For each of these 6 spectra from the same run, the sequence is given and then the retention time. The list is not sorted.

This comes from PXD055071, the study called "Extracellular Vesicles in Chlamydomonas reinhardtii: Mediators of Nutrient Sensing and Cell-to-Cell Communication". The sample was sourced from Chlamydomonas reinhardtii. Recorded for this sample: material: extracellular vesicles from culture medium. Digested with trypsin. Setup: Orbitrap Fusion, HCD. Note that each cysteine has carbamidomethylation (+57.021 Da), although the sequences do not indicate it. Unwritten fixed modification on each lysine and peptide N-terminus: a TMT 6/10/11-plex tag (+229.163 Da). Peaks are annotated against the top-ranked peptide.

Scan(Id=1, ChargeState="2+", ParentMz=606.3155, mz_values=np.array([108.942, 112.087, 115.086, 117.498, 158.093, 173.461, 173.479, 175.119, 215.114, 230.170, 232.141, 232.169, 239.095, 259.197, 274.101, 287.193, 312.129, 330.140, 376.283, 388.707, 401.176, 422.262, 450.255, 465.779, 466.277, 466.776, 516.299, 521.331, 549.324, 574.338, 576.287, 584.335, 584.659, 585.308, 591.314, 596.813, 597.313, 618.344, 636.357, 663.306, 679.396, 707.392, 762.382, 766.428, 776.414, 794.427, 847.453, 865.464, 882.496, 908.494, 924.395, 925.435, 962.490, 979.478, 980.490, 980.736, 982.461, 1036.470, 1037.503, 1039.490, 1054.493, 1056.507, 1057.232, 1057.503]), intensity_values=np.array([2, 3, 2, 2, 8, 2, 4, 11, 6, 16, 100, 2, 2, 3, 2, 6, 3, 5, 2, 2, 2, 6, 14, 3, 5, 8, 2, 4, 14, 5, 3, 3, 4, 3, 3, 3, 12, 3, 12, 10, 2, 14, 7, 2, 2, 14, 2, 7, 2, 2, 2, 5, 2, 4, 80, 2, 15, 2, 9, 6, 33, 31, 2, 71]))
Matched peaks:
232.141 y2
980.490 b8
230.170 whole tag
450.255 b2
707.392 b5
794.427 b6
549.324 b3
636.357 b4
597.313 precursor-H2O(2+)
175.119 y1
663.306 y7
1037.503 b9
158.093 y1-NH3
865.464 b7
762.382 y8
287.193 b1
215.114 y2-NH3
422.262 a2
330.140 y3-NH3
925.435 y9
521.331 a3
112.087 R-NH3 immonium
259.197 a1
618.344 b4-H2O
679.396 a5
776.414 b6-H2O
847.453 b7-H2O
274.101 int(SAD)
766.428 a6
401.176 y4-NH3
Interpretation: GYVSASADGR
Confidence: high
RT (min): 8.5

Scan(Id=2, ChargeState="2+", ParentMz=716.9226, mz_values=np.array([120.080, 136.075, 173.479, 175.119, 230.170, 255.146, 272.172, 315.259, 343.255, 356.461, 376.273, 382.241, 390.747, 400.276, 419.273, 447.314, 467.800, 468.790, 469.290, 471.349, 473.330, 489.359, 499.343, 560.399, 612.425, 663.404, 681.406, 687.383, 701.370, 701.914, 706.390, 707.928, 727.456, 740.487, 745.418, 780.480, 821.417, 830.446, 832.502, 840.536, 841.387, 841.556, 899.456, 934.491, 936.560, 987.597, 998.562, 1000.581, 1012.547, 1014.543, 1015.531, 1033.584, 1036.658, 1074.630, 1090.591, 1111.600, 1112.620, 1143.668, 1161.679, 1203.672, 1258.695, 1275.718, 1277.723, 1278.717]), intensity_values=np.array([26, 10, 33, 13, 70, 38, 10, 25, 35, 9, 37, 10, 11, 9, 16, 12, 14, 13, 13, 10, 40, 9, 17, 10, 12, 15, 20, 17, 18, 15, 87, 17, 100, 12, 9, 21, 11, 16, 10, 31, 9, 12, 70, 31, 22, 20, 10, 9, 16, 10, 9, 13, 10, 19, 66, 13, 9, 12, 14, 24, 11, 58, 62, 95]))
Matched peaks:
727.456 b5
706.390 y6
230.170 whole tag
1090.591 y10
255.146 y2-NH3
343.255 b1
840.536 b6
934.491 y8
120.080 F immonium
315.259 a1
987.597 b7
1074.630 b8
707.928 precursor-H2O(2+)
499.343 b3
1161.679 b9
1033.584 y9
175.119 y1
612.425 b4
1143.668 b9-H2O
821.417 y7
272.172 y2
471.349 a3
400.276 b2
Interpretation: LGVLDLFSSPR
Confidence: high
RT (min): 35.4

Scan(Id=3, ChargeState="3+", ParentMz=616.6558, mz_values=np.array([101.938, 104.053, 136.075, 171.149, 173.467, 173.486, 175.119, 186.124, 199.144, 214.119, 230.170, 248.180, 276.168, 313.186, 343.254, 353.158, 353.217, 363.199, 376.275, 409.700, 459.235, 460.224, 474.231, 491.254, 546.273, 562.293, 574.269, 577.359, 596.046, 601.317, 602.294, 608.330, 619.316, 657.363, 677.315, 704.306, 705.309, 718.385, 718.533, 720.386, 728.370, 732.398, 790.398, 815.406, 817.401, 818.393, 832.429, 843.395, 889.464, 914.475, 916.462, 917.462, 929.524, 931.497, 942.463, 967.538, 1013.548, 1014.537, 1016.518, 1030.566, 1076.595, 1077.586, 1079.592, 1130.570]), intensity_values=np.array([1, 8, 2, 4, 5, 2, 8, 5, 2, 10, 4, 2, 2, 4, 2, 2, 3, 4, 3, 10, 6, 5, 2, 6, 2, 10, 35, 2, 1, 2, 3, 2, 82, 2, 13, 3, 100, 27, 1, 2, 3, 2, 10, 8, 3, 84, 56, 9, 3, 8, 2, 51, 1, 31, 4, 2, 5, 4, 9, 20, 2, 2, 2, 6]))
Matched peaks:
705.309 b4
818.393 b5
619.316 y6
832.429 y8
917.462 b6
574.269 b3
931.497 y9
718.385 y7
1030.566 y10
677.315 a4
790.398 a5
562.293 y5
214.119 int(VN)
815.406 y8-NH3
175.119 y1
104.053 M immonium
914.475 y9-NH3
1130.570 b8
491.254 y4
460.224 b2
186.124 int(VN-CO)
1013.548 y10-NH3
363.199 y3
171.149 int(VV-CO)
313.186 int(VVN)
230.170 whole tag
602.294 y6-NH3
889.464 a6
199.144 int(VV)
546.273 a3
474.231 y4-NH3
276.168 y2
Interpretation: DDNMIVVNVGAQSTR
Confidence: high
RT (min): 20.9

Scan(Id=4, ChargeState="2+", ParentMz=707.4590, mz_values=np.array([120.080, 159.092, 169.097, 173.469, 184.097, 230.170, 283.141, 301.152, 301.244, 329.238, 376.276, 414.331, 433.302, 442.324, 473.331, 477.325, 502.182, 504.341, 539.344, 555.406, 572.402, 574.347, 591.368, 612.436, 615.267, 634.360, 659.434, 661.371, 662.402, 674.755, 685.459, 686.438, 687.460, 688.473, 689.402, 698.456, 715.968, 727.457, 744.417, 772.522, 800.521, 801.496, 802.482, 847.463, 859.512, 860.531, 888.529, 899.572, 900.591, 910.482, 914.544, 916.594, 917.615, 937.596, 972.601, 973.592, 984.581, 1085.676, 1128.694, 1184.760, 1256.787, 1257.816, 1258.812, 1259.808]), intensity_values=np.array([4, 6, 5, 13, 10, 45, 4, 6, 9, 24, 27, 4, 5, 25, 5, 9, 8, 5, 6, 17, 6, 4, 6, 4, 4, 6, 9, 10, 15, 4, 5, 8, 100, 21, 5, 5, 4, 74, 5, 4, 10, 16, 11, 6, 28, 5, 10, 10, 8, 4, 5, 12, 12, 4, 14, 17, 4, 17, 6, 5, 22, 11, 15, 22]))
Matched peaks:
687.460 y4
727.457 b5
230.170 whole tag
859.512 y6
376.276 y1
442.324 b2
329.238 b1
555.406 b3
1085.676 y8
972.601 y7
802.482 y5
477.325 y2
301.244 a1
572.402 y3-H2O
698.456 precursor-H2O(2+)
937.596 b7
612.436 b4
414.331 a2
Interpretation: VLIGDPLTK
Confidence: high
RT (min): 28.8

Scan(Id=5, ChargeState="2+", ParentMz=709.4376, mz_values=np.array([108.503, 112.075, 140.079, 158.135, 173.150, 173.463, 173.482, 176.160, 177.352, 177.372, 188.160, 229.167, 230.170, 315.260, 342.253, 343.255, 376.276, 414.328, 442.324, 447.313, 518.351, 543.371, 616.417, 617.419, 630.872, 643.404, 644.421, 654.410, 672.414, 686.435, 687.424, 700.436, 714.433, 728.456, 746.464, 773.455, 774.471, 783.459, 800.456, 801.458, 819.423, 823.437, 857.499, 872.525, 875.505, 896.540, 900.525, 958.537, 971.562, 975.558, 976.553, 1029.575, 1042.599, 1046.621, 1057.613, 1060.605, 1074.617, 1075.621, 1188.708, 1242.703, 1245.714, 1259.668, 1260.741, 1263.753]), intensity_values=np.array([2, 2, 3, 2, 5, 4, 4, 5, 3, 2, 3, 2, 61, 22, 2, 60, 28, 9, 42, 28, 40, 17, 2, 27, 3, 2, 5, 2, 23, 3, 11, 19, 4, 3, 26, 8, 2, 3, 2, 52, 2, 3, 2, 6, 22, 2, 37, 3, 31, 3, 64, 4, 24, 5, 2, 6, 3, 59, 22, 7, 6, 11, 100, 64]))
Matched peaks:
976.553 y7
230.170 whole tag
343.255 b1
1075.621 y8
801.458 b5
442.324 b2
518.351 y3
900.525 b6
971.562 b7
376.276 y1
447.313 y2
617.419 y4
746.464 y5
1042.599 b8
672.414 b4
315.260 a1
875.505 y6
700.436 precursor-H2O(2+)
543.371 b3
414.328 a2
872.525 a6
644.421 a4
958.537 y7-H2O
728.456 y5-H2O
857.499 y6-H2O
654.410 b4-H2O
1057.613 y8-H2O
Interpretation: LVTEEVAAK
Confidence: high
RT (min): 20.2

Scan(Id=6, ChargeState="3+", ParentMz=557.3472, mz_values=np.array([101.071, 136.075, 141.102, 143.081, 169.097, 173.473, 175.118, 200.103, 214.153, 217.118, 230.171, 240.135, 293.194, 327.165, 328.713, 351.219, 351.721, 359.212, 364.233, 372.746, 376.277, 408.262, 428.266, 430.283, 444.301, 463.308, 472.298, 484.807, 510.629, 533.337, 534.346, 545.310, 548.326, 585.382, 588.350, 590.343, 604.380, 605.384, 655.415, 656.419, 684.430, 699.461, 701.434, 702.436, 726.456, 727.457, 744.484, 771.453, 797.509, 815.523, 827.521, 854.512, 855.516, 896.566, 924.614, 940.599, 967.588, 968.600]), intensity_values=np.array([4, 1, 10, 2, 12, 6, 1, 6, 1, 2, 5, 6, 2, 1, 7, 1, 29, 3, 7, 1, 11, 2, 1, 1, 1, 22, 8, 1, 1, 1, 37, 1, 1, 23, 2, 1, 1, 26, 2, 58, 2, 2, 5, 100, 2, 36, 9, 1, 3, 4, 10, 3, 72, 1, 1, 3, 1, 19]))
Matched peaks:
702.436 y5
855.516 b6
656.419 b4
534.346 y3
727.457 b5
351.721 y5(2+)
605.384 y4
585.382 b3
463.308 y2
968.600 b7
169.097 int(PA)
376.277 y1
141.102 int(PA-CO)
827.521 a6
472.298 b2
200.103 int(AQ)
240.135 int(PAA)
230.171 whole tag
101.071 Q immonium
815.523 y6
359.212 b1
940.599 a7
797.509 y6-H2O
684.430 y5-H2O
143.081 int(AA)
408.262 y6(2+)
699.461 a5
444.301 a2
327.165 int(PAAS)
Interpretation: ELLAAQLPAASK
Confidence: high
RT (min): 26.0